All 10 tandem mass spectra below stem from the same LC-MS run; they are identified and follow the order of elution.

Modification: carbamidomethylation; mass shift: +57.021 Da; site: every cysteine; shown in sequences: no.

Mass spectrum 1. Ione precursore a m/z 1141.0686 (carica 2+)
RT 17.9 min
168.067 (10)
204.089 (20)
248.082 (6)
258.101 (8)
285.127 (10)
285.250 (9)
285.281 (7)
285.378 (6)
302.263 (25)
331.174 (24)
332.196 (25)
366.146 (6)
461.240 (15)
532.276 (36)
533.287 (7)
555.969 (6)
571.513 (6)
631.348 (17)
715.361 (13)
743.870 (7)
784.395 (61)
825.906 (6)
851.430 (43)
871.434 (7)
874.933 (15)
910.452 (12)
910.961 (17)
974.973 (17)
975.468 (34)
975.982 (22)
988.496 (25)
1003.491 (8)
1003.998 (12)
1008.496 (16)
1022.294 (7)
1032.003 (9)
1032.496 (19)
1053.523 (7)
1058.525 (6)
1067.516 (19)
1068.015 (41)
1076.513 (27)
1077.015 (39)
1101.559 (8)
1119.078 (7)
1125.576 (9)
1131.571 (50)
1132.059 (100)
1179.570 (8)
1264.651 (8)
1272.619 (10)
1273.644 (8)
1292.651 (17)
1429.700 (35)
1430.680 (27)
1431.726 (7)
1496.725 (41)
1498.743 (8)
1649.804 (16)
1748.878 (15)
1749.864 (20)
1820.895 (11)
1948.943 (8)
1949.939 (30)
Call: SSRPIQDSHGNLHGYVAEGGAK picked at isotope +1
Confidence: high
Close rivals: none found
Molecular formula: C96H150N32O33
Share of listed intensity explained: 73%
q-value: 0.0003
From protein: Aldehyde dehydrogenase family 16 member A1 (ALDH16A1, A0A9L0TI87)
Protein's organism: Equus caballus
Peaks accounted for:
  332.20 y4
  461.24 y5 +E
  532.28 y6 +A
  631.35 y7 +V
  851.43 y9 +GY
  988.50 y10 +H
  1101.56 y11 +L
  1272.62 y13 +GN
  1496.73 y15 +SH
  1949.94 y19
  975.47 y19(2+)
  1053.52 y20(2+) +R
  331.17 b3 +SSR
  784.40 b7
  871.43 b8 +S
  1008.50 b9 +H
  1179.57 b11 +GN
  1292.65 b12 +L
  1429.70 b13 +H
  715.36 b13(2+)
  743.87 b14(2+) +G
  1649.80 b15 +Y
  1748.88 b16 +V
  874.93 b16(2+)
  910.45 b17(2+) +A
  1948.94 b18 +E
  974.97 b18(2+)
  1003.49 b19(2+) +G
  1032.00 b20(2+) +G
  1067.52 b21(2+) +A
  1058.53 b21-H2O(2+)
  1264.65 a12
  1131.57 parent-H2O(2+)
  1132.06 parent-NH3(2+)
  910.96 b17(2+) isotope
  1004.00 b19(2+) isotope
  1032.50 b20(2+) isotope
  1068.02 b21(2+) isotope

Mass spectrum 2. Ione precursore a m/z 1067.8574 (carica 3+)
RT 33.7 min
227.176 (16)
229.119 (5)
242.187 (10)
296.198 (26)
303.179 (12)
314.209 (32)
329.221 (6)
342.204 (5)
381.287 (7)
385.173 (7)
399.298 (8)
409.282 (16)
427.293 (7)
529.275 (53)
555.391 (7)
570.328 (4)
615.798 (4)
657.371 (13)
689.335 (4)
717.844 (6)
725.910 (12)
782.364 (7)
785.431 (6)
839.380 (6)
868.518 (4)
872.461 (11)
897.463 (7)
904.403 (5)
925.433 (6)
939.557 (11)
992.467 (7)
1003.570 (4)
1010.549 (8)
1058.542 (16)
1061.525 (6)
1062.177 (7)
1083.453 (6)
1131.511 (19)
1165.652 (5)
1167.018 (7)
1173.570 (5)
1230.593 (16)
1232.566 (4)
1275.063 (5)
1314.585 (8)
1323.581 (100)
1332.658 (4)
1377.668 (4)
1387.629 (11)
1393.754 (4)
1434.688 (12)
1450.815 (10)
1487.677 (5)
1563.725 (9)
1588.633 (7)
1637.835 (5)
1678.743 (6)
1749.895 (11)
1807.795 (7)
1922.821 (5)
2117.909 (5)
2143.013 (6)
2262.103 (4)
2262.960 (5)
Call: LLSLKPSEAPELDEDEGFGDWSQKPEQR picked at isotope +1
Confidence: high
Close rivals: none found
Molecular formula: C140H214N36O50
Share of listed intensity explained: 80%
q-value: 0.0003
From protein: Lymphocyte specific protein 1 (LSP1, A0A9L0SA76)
Protein's organism: Equus caballus
Peaks accounted for:
  303.18 y2 +QR
  529.28 y4 +PE
  657.37 y5 +K
  785.43 y6 +Q
  872.46 y7 +S
  1058.54 y8 +W
  1173.57 y9 +D
  1230.59 y10 +G
  615.80 y10(2+)
  1377.67 y11 +F
  689.34 y11(2+)
  1434.69 y12 +G
  717.84 y12(2+)
  1563.73 y13 +E
  782.36 y13(2+)
  1678.74 y14 +D
  1807.80 y15 +E
  904.40 y15(2+)
  1922.82 y16 +D
  1131.51 y19(2+) +PEL
  1167.02 y20(2+) +A
  1275.06 y22(2+) +SE
  1323.58 y23(2+) +P
  1387.63 y24(2+) +K
  227.18 b2 +LL
  314.21 b3 +S
  427.29 b4 +L
  555.39 b5 +K
  868.52 b8 +PSE
  939.56 b9 +A
  1165.65 b11 +PE
  1393.75 b13 +LD
  1637.84 b15 +ED
  2143.01 b20
  1314.59 y23-H2O(2+)
  296.20 b3-H2O
  409.28 b4-H2O
  399.30 a4
  1061.53 parent-H2O(3+)
  229.12 int. LD
  242.19 int. LK
  329.22 int. SLK
  385.17 int. PSEA

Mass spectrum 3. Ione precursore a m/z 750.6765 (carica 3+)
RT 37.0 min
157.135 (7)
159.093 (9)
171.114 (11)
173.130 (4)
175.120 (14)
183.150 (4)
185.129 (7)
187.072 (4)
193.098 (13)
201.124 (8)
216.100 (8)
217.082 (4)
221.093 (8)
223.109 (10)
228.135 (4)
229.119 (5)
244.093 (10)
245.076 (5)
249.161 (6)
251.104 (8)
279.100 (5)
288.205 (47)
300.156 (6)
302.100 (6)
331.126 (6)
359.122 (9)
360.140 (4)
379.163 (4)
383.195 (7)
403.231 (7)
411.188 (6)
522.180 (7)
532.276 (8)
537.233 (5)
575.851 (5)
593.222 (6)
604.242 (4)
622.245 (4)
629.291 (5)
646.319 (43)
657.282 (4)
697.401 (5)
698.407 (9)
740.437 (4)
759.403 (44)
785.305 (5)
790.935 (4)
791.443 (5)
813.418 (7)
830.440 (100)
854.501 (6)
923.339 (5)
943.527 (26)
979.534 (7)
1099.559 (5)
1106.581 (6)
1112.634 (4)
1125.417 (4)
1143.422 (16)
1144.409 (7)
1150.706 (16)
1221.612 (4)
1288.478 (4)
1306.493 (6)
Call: GYSQDAYDGADYIALNEDLR picked at isotope +1
Confidence: high
Close rivals: none found
Molecular formula: C97H141N25O37
Share of listed intensity explained: 74%
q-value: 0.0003
Peaks accounted for:
  175.12 y1 +R
  288.21 y2 +L
  403.23 y3 +D
  532.28 y4 +E
  646.32 y5 +N
  759.40 y6 +L
  830.44 y7 +A
  943.53 y8 +I
  1106.58 y9 +Y
  1221.61 y10 +D
  221.09 b2 +GY
  622.25 b6
  785.31 b7 +Y
  1143.42 b11
  1306.49 b12 +Y
  629.29 y5-NH3
  813.42 y7-NH3
  604.24 b6-H2O
  1125.42 b11-H2O
  1288.48 b12-H2O
  193.10 a2
  157.14 int. IA-CO
  185.13 int. IA
  187.07 int. DA
  201.12 int. DL-CO
  216.10 int. SQ
  217.08 int. ED-CO
  223.11 int. YS-CO
  228.14 int. LN
  229.12 int. DL
  244.09 int. QD
  245.08 int. ED
  251.10 int. YS
  279.10 int. YD
  331.13 int. SQD
  359.12 int. NED
  379.16 int. YSQ

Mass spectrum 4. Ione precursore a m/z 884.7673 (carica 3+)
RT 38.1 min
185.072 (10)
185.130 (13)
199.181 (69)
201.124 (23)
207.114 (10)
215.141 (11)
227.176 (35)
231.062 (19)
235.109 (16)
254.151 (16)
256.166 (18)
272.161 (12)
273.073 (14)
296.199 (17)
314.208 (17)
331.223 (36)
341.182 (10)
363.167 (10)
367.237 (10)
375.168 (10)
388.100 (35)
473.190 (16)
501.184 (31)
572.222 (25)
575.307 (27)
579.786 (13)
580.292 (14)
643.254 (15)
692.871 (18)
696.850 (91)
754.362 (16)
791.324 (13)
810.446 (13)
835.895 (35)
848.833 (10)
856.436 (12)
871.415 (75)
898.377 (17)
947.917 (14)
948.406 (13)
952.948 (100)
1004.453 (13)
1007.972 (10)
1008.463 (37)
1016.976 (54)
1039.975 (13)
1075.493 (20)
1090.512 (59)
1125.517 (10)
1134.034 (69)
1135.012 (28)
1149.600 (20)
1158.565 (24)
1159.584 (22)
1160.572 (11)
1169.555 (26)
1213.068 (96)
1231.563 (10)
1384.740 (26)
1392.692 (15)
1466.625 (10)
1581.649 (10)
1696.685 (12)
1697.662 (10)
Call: LLSASFQYAYDGADYIALNEDRR picked at isotope +1
Confidence: high
Close rivals: none found
Molecular formula: C118H175N31O39
Share of listed intensity explained: 65%
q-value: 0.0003
Peaks accounted for:
  331.22 y2 +RR
  1149.60 y9
  575.31 y9(2+)
  1392.69 y12 +GAD
  696.85 y12(2+)
  754.36 y13(2+) +D
  835.90 y14(2+) +Y
  871.42 y15(2+) +A
  952.95 y16(2+) +Y
  1016.98 y17(2+) +Q
  1090.51 y18(2+) +F
  1134.03 y19(2+) +S
  1169.56 y20(2+) +A
  1213.07 y21(2+) +S
  227.18 b2 +LL
  314.21 b3 +S
  856.44 y7-NH3
  1007.97 y17-H2O(2+)
  1008.46 y17-NH3(2+)
  1125.52 y19-NH3(2+)
  296.20 b3-H2O
  367.24 b4-H2O
  199.18 a2
  185.13 int. IA
  201.12 int. LS
  207.11 int. SF-CO
  235.11 int. SF
  254.15 int. LSA-H2O
  272.16 int. LSA
  363.17 int. SFQ

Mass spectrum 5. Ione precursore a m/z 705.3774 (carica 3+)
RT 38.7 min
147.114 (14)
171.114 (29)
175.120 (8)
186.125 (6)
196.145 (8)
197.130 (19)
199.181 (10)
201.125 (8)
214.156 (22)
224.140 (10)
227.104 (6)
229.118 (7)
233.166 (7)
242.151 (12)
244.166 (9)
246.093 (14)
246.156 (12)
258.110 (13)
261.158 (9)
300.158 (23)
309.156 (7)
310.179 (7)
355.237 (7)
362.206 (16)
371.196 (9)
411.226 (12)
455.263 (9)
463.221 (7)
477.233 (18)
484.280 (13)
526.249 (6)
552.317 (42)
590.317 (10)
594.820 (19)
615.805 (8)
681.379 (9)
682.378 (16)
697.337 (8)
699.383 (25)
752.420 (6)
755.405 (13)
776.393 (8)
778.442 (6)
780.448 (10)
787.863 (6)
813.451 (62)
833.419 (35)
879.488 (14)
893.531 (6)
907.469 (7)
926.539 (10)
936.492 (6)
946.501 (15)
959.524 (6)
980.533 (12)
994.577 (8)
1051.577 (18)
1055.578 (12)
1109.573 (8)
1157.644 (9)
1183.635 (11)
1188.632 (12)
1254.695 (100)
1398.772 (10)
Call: QLMNVEPIHADILLDTYK picked at isotope +1
Confidence: high
Close rivals: none found
Molecular formula: C95H153N23O29S
Share of listed intensity explained: 25%
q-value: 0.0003
Peaks accounted for:
  147.11 y1 +K
  310.18 y2 +Y
  411.23 y3 +T
  526.25 y4 +D
  752.42 y6 +LL
  980.53 y8 +DI
  1051.58 y9 +A
  1188.63 y10 +H
  594.82 y10(2+)
  1398.77 y12 +PI
  936.49 y16(2+)
  242.15 b2 +QL
  755.41 y13-H2O(2+)
  224.14 b2-H2O
  697.34 b6-H2O
  907.47 b8-H2O
  615.81 b11-H2O(2+)
  214.16 a2
  300.16 int. ADI

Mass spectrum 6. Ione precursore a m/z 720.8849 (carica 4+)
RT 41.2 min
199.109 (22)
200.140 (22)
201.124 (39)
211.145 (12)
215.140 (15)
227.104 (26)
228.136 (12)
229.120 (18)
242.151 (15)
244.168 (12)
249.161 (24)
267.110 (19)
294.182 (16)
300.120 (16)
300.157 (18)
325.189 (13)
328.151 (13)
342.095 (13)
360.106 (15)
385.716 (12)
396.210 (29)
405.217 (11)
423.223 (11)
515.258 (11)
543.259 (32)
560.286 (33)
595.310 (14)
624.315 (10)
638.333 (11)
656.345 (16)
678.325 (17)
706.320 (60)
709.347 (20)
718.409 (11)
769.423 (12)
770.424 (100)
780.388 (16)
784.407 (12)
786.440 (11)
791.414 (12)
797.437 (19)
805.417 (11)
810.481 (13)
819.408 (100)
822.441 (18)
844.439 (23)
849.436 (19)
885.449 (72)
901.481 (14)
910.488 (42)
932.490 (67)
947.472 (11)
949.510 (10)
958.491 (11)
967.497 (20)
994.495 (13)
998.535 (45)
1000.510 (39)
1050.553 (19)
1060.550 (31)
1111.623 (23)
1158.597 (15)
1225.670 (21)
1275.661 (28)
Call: YIEHYILQPETGPLNLIDPIHEFK picked at isotope +1
Confidence: high
Close rivals: none found
Molecular formula: C136H203N31O38
Share of listed intensity explained: 69%
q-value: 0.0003
From protein: Sterile alpha motif domain-containing protein 9-like (SAMD9L, A0A9L0SSG5)
Protein's organism: Equus caballus
Peaks accounted for:
  294.18 y2 +FK
  423.22 y3 +E
  560.29 y4 +H
  770.42 y6 +PI
  385.72 y6(2+)
  885.45 y7 +D
  998.54 y8 +I
  1111.62 y9 +L
  1225.67 y10 +N
  718.41 y12(2+) +PL
  797.44 y14(2+) +TG
  910.49 y16(2+) +PE
  543.26 b4
  706.32 b5 +Y
  819.41 b6 +I
  932.49 b7 +L
  1060.55 b8 +Q
  405.22 y3-H2O
  656.35 y5-NH3
  901.48 y16-H2O(2+)
  249.16 a2
  678.33 a5
  791.41 a6
  199.11 int. PE-CO
  200.14 int. LN-CO
  201.12 int. ID-CO
  211.15 int. PL
  227.10 int. PE
  228.14 int. LN
  229.12 int. ID
  242.15 int. LQ
  267.11 int. EH
  325.19 int. PLN
  328.15 int. PET
  595.31 int. PETGPL
  624.32 int. PIHEF

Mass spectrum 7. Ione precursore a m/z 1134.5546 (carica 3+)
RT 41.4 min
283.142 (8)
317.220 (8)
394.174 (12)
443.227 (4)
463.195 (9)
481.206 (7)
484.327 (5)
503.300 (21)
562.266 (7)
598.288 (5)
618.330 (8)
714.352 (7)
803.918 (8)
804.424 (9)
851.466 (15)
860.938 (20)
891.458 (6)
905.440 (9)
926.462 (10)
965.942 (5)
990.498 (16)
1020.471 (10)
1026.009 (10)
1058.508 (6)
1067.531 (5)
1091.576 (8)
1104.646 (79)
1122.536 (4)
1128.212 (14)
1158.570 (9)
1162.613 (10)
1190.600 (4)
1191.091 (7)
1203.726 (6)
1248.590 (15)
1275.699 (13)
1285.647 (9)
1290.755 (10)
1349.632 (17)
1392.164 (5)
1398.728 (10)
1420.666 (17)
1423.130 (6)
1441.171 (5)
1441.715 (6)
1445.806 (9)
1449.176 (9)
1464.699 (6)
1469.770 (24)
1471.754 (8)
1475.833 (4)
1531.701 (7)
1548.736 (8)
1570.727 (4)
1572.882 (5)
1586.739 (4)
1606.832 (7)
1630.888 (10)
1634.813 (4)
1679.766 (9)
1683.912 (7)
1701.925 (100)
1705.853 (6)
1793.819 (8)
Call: NLSQILSDREEIAHNMQATLDDATDDWGIK picked at isotope +2
Confidence: high
Close rivals: none found
Molecular formula: C143H227N41O53S
Share of listed intensity explained: 44%
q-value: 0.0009
Peaks accounted for:
  317.22 y3 +GIK
  503.30 y4 +W
  618.33 y5 +D
  905.44 y8 +ATD
  1020.47 y9 +D
  1248.59 y11 +LD
  1349.63 y12 +T
  1420.67 y13 +A
  1548.74 y14 +Q
  1679.77 y15 +M
  1793.82 y16 +N
  965.94 y17(2+) +H
  1122.54 y20(2+) +EIA
  1586.74 y28(2+)
  443.23 b4
  1285.65 b11
  1398.73 b12 +I
  1469.77 b13 +A
  1606.83 b14 +H
  803.92 b14(2+)
  860.94 b15(2+) +N
  926.46 b16(2+) +M
  990.50 b17(2+) +Q
  1026.01 b18(2+) +A
  1190.60 b21(2+) +TLD
  1449.18 b26(2+)
  1570.73 b28(2+) +WG
  1531.70 y14-NH3
  1067.53 b19-H2O(2+)
  1128.21 parent-NH3(3+)
  804.42 b14(2+) isotope
  1191.09 b21(2+) isotope

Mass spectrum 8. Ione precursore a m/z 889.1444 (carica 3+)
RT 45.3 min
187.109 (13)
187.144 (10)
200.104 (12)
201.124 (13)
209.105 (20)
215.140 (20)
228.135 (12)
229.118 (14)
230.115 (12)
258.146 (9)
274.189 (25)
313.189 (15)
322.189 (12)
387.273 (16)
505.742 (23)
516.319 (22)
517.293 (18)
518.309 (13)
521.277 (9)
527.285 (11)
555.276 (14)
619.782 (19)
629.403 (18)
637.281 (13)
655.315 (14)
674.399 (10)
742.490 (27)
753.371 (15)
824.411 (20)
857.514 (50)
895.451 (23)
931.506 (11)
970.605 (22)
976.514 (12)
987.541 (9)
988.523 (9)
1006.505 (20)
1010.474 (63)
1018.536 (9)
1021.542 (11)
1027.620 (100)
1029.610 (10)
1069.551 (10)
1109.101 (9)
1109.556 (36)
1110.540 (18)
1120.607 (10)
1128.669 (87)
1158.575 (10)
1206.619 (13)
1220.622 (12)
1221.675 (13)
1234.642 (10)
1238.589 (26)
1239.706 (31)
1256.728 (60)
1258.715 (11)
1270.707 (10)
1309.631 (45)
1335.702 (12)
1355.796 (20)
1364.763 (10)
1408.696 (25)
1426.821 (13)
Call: AHITLGCAADVEAVQTGIDLLEIVR picked at isotope +1
Confidence: high
Close rivals: none found
Molecular formula: C115H194N32O38S
Share of listed intensity explained: 72%
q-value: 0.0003
From protein: 2',3'-cyclic-nucleotide 3'-phosphodiesterase (CNP, A0A5F5PLR4)
Protein's organism: Equus caballus
Peaks accounted for:
  274.19 y2 +VR
  387.27 y3 +I
  516.32 y4 +E
  629.40 y5 +L
  742.49 y6 +L
  857.51 y7 +D
  970.61 y8 +I
  1027.62 y9 +G
  1128.67 y10 +T
  1256.73 y11 +Q
  1355.80 y12 +V
  1426.82 y13 +A
  209.11 b2 +AH
  322.19 b3 +I
  753.37 b7
  824.41 b8 +A
  895.45 b9 +A
  1010.47 b10 +D
  505.74 b10(2+)
  1109.56 b11 +V
  555.28 b11(2+)
  1238.59 b12 +E
  1309.63 b13 +A
  655.32 b13(2+)
  1408.70 b14 +V
  1239.71 y11-NH3
  518.31 b5-H2O
  187.14 int. IT-CO
  201.12 int. VE-CO
  215.14 int. IT
  228.14 int. VQ
  229.12 int. VE
  230.12 int. QT

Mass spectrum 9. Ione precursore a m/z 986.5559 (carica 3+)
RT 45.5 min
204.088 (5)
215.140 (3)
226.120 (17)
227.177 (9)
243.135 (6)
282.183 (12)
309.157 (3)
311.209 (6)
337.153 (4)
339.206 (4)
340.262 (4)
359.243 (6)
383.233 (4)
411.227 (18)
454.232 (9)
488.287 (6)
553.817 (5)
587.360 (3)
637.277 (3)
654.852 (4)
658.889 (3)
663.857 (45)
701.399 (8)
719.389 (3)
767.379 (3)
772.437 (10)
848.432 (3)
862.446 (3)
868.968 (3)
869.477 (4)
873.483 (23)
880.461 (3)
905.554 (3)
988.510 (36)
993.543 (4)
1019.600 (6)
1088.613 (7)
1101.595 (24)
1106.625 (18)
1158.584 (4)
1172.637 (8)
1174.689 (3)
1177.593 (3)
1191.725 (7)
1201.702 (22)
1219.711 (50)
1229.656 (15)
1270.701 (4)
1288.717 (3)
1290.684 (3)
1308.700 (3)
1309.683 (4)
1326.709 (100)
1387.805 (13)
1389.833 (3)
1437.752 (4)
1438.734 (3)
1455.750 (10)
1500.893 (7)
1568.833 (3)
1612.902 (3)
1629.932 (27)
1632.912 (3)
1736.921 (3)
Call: LLLLDLSHNSLPALEPGALDTANVEALR picked at isotope +2
Confidence: high
Close rivals: none found
Molecular formula: C131H219N35O42
Share of listed intensity explained: 90%
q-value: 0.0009
From protein: Vasorin (VASN, F6WNQ7)
Protein's organism: Equus caballus
Peaks accounted for:
  359.24 y3 +ALR
  488.29 y4 +E
  587.36 y5 +V
  701.40 y6 +N
  772.44 y7 +A
  873.48 y8 +T
  988.51 y9 +D
  1101.60 y10 +L
  1172.64 y11 +A
  1229.66 y12 +G
  1326.71 y13 +P
  663.86 y13(2+)
  1455.75 y14 +E
  1568.83 y15 +L
  1736.92 y17 +PA
  868.97 y17(2+)
  1308.70 y25(2+)
  227.18 b2 +LL
  340.26 b3 +L
  905.55 b8
  1019.60 b9 +N
  1106.63 b10 +S
  553.82 b10(2+)
  1219.71 b11 +L
  658.89 b12(2+) +P
  1387.81 b13 +A
  1500.89 b14 +L
  1629.93 b15 +E
  1309.68 y13-NH3
  654.85 y13-H2O(2+)
  1437.75 y14-H2O
  1438.73 y14-NH3
  1088.61 b10-H2O
  1201.70 b11-H2O
  1612.90 b15-NH3
  1290.68 b25-NH3(2+)
  1191.73 a11
  215.14 int. LE-CO
  226.12 int. PGA
  243.14 int. LE
  282.18 int. LPA
  339.21 int. PGAL
  411.23 int. PALE
  454.23 int. PGALD
  869.48 y17(2+) isotope

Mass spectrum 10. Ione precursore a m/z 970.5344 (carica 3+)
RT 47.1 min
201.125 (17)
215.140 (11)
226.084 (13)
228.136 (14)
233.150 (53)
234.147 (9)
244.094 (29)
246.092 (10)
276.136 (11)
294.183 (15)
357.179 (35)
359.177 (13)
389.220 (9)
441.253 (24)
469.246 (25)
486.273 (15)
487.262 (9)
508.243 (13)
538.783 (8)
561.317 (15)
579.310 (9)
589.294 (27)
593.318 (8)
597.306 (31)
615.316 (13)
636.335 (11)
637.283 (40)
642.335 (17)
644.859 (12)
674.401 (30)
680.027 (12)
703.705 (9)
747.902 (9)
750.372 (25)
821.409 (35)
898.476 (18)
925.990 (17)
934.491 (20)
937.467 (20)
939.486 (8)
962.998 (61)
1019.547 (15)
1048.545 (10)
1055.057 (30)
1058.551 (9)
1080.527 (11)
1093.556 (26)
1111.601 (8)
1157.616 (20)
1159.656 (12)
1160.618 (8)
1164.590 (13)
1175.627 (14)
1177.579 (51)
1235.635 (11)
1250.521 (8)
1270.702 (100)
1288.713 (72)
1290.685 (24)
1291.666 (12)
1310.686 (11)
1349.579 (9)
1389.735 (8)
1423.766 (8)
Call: EPLFQPQVHVLPPPSEELALNELVTL
Confidence: high
Close rivals: none found
Molecular formula: C135H213N31O40
Precursor mass error: +7.8 ppm
Share of listed intensity explained: 61%
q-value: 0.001
Cleavage: one end was not made by the enzyme
Peaks accounted for:
  233.15 y2 +TL
  487.26 b4
  615.32 b5 +Q
  939.49 b8 +PQV
  538.78 b9(2+) +H
  1175.63 b10 +V
  1288.71 b11 +L
  644.86 b11(2+)
  898.48 b16(2+)
  963.00 b17(2+) +E
  1019.55 b18(2+) +L
  1055.06 b19(2+) +A
  1111.60 b20(2+) +L
  1389.74 b25(2+)
  215.14 y2-H2O
  469.25 b4-H2O
  597.31 b5-H2O
  1058.55 b9-H2O
  1157.62 b10-H2O
  579.31 b10-H2O(2+)
  1270.70 b11-H2O
  201.13 int. VT
  226.08 int. NE-H2O
  228.14 int. QV
  244.09 int. NE
  276.14 int. FQ
  357.18 int. LNE
  389.22 int. LFQ
  486.27 int. PLFQ
  508.24 int. PPPSE
  561.32 int. PQVHV
  637.28 int. PPPSEE
  674.40 int. PQVHVL

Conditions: This sample is of Equus caballus origin. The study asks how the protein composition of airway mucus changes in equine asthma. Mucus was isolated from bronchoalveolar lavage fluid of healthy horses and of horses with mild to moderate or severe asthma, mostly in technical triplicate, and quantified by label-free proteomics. Experimental condition: material: airway mucus from bronchoalveolar lavage fluid; extract: Alcian Blue precipitated mucus pellet, FASP tryptic digest. The enzyme used for digestion was trypsin. Instrument and fragmentation method: Q Exactive HF, HCD.